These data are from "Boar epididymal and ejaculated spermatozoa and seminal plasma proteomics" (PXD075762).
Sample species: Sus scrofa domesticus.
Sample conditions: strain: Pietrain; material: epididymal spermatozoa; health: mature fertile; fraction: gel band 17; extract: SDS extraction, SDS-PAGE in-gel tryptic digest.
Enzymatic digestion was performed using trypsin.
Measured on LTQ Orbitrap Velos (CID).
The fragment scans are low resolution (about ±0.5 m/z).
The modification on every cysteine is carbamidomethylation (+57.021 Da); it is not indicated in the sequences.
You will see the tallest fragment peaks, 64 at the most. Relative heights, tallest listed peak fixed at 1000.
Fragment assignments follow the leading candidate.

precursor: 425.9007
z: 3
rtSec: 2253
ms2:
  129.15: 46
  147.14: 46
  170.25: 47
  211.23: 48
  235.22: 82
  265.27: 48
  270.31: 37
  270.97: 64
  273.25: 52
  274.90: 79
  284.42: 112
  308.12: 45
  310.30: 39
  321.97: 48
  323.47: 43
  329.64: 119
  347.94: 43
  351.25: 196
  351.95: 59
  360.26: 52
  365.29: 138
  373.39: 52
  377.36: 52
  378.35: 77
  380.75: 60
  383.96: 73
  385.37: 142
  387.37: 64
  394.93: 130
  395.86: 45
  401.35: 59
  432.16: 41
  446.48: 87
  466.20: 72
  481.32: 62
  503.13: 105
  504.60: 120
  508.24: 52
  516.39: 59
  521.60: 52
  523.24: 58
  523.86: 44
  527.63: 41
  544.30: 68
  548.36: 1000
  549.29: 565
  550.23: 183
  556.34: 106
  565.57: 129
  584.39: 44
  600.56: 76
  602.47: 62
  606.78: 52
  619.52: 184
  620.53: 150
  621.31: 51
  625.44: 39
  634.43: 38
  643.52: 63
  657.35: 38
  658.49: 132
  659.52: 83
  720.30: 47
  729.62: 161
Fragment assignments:
y3 +LPR 385.37
y4 +Y 548.36
y5 +A 619.52
y9++ 523.86
b5 544.30
b6 +L 657.35
b6++ 329.64
b8++ +AY 446.48
b9++ +L 503.13
y10-H2O++ 565.57
Best match: KTGPCLAYLPR (98%)
Mods: only the fixed ones
Monoisotopic mass: 1274.6805 Da
Error: -0.2 ppm
Measured neutral mass: 1274.680 Da
Order taken from the database: K1-T2, G3-C5, P10-R11